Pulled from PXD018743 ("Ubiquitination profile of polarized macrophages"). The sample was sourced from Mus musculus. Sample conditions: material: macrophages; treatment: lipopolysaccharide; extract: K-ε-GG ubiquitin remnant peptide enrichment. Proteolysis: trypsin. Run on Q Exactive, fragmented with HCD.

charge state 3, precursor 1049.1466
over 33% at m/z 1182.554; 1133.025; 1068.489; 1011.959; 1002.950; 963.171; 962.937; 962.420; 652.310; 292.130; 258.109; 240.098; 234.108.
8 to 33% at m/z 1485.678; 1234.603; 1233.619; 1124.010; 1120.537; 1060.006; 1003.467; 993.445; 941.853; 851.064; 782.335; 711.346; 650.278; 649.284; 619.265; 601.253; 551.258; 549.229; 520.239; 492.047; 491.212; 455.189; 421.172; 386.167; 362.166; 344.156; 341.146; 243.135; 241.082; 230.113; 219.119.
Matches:
1. IADNHTPK(gg)ELGMEEEDVIEVYQEQTGG - very high, 99%
Mods: a diglycine remnant of ubiquitin on K8
Elemental formula: C132H205N35O52S
Calculated mass: 3144.4194 Da
Precursor error: -0.4 ppm
Share of listed intensity explained: 76%
Bond coverage: 14 of 26
Source protein: Small ubiquitin-related modifier 1 (Sumo1, P63166)
Position in protein: 71-97
Organism: Mus musculus
Cleavage: one end was not made by the enzyme
Order not shown by the fragments: I1-H5, P7-E9, G11-M12, E13-D16, T25-G27
Peak identities:
230.11 → internal-QT
234.11 → y3
240.10 → internal-QE-18
243.14 → internal-EL
258.11 → internal-QE
292.13 → internal-YQ
344.16 → y4-18
362.17 → y4
386.17 → internal-QEQ
421.17 → internal-YQE
491.21 → y5
520.24 → internal-EVYQ
549.23 → internal-YQEQ
551.26 → b5
601.25 → y6-18
619.27 → y6
652.31 → b6
711.35 → b12(2+)
782.34 → y7
962.42 → b16(2+)
1002.95 → b17-18(2+)
1011.96 → b17(2+)
1068.49 → b18(2+)
1120.54 → b9
1124.01 → b19-18(2+)
1133.03 → b19(2+)
1182.55 → b20(2+)
1233.62 → b10